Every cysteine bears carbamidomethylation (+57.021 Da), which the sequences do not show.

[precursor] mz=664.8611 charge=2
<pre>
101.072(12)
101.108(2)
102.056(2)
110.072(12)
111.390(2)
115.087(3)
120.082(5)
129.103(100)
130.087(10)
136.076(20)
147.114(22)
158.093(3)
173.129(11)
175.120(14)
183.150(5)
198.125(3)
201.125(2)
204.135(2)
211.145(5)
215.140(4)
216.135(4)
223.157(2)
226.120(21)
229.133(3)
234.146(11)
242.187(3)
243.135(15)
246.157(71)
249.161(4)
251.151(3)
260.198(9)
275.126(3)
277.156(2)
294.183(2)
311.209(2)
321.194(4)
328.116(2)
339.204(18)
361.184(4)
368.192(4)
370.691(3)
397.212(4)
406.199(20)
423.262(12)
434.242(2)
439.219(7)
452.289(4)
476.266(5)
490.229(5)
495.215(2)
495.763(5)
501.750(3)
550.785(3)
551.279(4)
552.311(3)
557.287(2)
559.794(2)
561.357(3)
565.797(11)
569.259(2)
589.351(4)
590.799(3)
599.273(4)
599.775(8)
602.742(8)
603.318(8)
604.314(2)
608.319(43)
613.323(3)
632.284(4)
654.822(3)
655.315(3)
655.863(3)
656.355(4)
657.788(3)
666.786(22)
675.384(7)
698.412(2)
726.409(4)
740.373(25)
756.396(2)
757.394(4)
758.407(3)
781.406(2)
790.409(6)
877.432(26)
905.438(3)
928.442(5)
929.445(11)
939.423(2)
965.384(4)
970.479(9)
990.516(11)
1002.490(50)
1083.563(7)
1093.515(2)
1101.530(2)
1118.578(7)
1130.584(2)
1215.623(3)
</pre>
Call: IPQIHHIEDAR - 99%
Theoretical neutral mass: 1327.6997 Da; Bonds covered: 10 of 10; Protein: Dao1p (DAO1, A0A1D8PD33); Organism: Candida albicans; Measured neutral mass: 1327.708 Da; Order taken from the database: none
Fragment annotation:
  101.072 imm Q
  102.056 imm E
  110.072 imm H
  158.093 y1-NH3
  175.120 y1
  183.150 a2
  211.145 b2
  229.133 y2-NH3
  246.157 y2
  311.209 a3
  321.194 b3-H2O
  339.204 b3
  361.184 y3
  370.691 y6++
  439.219 y7++
  452.289 b4
  476.266 PQIH internal
  490.229 y4
  495.763 y8++
  550.785 y9-H2O++
  551.279 y9-NH3++
  559.794 y9++
  561.357 a5
  589.351 b5
  603.318 y5
  608.319 y10++
  613.323 PQIHH internal
  698.412 a6
  726.409 b6
  740.373 y6
  877.432 y7
  990.516 y8
  1083.563 b9
  1118.578 y9
  1215.623 y10
Likely also present: SLKPDDLQASTR, charge 2, m/z 665.85; its peaks: b2 201.125, y6 675.384, y7 790.409, y8 905.438, y9 1002.490, y10 1130.584

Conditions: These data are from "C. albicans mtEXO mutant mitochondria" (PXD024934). This one is from Candida albicans. Proteins were cut into peptides with trypsin. Instrument and fragmentation method: LTQ Orbitrap Elite, HCD.